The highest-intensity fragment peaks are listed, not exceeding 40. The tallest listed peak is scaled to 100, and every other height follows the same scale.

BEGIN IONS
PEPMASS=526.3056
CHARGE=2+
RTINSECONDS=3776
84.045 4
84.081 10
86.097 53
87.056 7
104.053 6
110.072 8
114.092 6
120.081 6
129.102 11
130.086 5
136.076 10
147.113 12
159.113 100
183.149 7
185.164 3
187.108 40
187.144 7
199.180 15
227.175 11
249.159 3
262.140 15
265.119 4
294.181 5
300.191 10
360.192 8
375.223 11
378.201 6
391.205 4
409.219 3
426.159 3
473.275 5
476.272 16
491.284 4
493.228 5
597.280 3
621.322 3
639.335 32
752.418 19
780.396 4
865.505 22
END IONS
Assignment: SVLLYTLDK
Assignment confidence: confident, 99%
Alternative assignments: none
Mods: none
Molecular formula: C49H82N10O15
Calculated monoisotopic mass: 1050.5961 Da
Mass error: +0.5 ppm
Intensity explained: 83%
Bonds covered: 7 of 8
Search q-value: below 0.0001
Source protein: Valine--tRNA ligase (valS, Q8DSL1)
Position in protein: 673-681
Organism: Streptococcus mutans
Order not fixed by the main ion series: S1-V2
Fragment annotation: 147.113 y1 +K; 262.140 y2 +D; 375.223 y3 +L; 476.272 y4 +T; 639.335 y5 +Y; 752.418 y6 +L; 865.505 y7 +L; 187.108 b2 +SV; 300.191 b3 +L; 129.102 y1-H2O; 130.086 y1-NH3; 621.322 y5-H2O; 159.113 a2; 199.180 int LL-CO; 227.175 int LL; 265.119 int YT; 360.192 int LYT-H2O; 378.201 int LYT; 491.284 int LLYT; 493.228 int YTLD; 84.081 imm K-NH3; 86.097 imm L/I; 136.076 imm Y

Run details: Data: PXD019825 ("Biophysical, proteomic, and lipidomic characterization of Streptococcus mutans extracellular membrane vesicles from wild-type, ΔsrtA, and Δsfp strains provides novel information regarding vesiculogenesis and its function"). The sample originates from Streptococcus mutans serotype C. Recorded for this sample: material: cytoplasmic membrane; medium: Terleckyj defined medium; genotype: srtA deletion. Cleavage enzyme: trypsin. The measurements were made on Q Exactive HF.